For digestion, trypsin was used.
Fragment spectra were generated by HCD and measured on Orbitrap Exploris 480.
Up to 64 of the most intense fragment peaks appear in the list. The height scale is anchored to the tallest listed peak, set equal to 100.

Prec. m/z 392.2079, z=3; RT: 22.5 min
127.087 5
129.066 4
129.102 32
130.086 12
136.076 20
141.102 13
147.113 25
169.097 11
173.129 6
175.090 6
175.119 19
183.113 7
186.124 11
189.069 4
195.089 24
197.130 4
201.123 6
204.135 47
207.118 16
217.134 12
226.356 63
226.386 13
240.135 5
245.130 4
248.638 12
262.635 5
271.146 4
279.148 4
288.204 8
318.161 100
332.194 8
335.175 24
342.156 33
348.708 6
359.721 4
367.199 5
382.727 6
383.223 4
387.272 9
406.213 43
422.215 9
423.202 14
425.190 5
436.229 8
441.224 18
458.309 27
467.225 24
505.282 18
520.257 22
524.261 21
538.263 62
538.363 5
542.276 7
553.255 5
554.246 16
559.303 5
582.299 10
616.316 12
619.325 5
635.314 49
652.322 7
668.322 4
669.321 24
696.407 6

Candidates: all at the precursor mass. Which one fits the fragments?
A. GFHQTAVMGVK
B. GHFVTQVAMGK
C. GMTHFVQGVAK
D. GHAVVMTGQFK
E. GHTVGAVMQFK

B; GHFVTQVAMGK. Ion matches (b and y): 3 for A, 10 for B, 3 for C, 5 for D and 4 for E.

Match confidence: firm
Peak annotations: {"129.102": "y1-H2O+", "130.086": "y1-NH3+", "147.113": "y1+", "186.124": "y2-H2O+", "195.089": "b2+", "204.135": "y2+", "262.635": "b5-H2O++", "335.175": "y3+", "342.156": "b3+", "406.213": "y4+", "441.224": "b4+", "505.282": "y5+", "524.261": "b5-H2O+", "542.276": "b5+", "559.303": "y10++", "616.316": "y6-NH3+", "652.322": "b6-H2O+"}